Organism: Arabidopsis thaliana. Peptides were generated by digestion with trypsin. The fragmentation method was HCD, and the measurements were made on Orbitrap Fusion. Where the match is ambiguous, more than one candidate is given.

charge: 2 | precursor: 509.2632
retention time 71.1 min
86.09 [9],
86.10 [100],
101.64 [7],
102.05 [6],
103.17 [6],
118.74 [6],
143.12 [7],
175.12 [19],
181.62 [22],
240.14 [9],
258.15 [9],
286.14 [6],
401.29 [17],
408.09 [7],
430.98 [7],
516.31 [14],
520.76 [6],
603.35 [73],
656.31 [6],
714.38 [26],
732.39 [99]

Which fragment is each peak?
175.12 -> y1, 401.29 -> y3, 516.31 -> y4, 603.35 -> y5, 732.39 -> y6, 286.14 -> b3, 714.38 -> y6-H2O, 258.15 -> a3, 86.10 -> imm(L/I), 102.05 -> imm(E)

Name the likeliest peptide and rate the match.
DGLESDLLR
Certainty: 0.99

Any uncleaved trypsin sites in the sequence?
Count: 0.

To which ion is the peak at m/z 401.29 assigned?
The annotation at m/z 401.29 is y3, which stands for the last 3 residues (LLR), charge 1+.